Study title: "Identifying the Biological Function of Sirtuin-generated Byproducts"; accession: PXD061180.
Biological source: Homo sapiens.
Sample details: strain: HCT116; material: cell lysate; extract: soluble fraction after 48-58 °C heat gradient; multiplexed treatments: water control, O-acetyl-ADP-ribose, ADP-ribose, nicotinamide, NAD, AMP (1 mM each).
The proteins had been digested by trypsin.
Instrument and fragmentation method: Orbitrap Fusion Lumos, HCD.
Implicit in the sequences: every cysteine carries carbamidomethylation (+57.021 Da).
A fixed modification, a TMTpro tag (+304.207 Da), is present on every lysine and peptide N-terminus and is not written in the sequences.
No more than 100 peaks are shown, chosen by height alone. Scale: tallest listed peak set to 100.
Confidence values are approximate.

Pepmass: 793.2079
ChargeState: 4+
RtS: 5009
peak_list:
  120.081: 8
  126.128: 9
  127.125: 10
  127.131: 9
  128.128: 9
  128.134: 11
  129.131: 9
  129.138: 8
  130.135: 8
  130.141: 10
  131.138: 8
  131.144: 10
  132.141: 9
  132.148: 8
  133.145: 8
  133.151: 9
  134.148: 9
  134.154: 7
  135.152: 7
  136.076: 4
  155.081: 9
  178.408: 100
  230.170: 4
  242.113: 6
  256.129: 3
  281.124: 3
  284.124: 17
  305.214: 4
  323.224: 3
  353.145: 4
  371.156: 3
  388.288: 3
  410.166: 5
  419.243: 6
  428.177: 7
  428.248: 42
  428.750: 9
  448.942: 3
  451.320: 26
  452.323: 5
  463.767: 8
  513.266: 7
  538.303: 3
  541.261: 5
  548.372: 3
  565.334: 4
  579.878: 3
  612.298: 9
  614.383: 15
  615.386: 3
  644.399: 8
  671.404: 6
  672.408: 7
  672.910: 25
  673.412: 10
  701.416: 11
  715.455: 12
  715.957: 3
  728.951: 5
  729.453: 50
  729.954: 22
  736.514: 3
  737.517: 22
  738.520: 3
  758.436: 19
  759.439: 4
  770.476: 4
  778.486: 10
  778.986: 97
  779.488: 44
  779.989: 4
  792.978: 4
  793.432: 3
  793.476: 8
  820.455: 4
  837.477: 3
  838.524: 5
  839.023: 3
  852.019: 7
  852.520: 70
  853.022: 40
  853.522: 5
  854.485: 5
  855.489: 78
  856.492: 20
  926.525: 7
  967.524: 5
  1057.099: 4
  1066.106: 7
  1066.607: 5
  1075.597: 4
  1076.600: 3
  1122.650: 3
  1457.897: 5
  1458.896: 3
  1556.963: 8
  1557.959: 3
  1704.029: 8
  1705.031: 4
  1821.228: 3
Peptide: KPPNLEGIVFPGESGLAPGSYK (confident)
Mods: only the fixed ones
Molecular formula: C128[13C]21H236N28[15N]6O40
Bonds covered: 14 of 21
Protein: RING finger protein unkempt homolog (UNK, Q9C0B0)
Precursor neutral mass: 3168.802 Da
Residues whose order the peaks leave open: P2-L5, P11-G15
Fragment assignments: y1 451.320 | y2 614.383 | y3 701.416 | y4 758.436 | y5 855.489 | y5++ 428.248 | y6 926.525 | y6++ 463.767 | b1 737.517 | b5++ 579.878 | b6++ 644.399 | b7++ 672.910 | b8 1457.897 | b8++ 729.453 | b9 1556.963 | b9++ 778.986 | b10 1704.029 | b10++ 852.520 | b15++ 1066.106 | b16++ 1122.650 | y5-H2O 837.477 | y5-H2O++ 419.243 | b9-NH3++ 770.476 | b15-H2O++ 1057.099 | int PG 155.081 | int PGS 242.113 | int PGE 284.124 | int PGES 371.156 | int PGESG 428.177 | int PGESGL 541.261 | imm. F 120.081 | imm. Y 136.076 | intact tag 305.214 | reporter ion 126.128 | reporter ion 127.125 | reporter ion 127.131 | reporter ion 128.128 | reporter ion 128.134 | reporter ion 129.131 | reporter ion 129.138 | reporter ion 130.135 | reporter ion 130.141 | reporter ion 131.138 | reporter ion 131.144 | reporter ion 132.141 | reporter ion 132.148 | reporter ion 133.145 | reporter ion 133.151 | reporter ion 134.148 | reporter ion 134.154 | reporter ion 135.152 | y5++ M+1 428.750 | y1 M+1 452.323 | y2 M+1 615.386 | b7++ M+1 673.412 | b8++ M+1 729.954 | b1 M+1 738.520 | y4 M+1 759.439 | b9++ M+1 779.488 | b9++ M+2 779.989 | b10++ M+1 853.022 | b10++ M+2 853.522 | y5 M+1 856.492 | b15++ M+1 1066.607 | b8 M+1 1458.896 | b9 M+1 1557.959 | b10 M+1 1705.031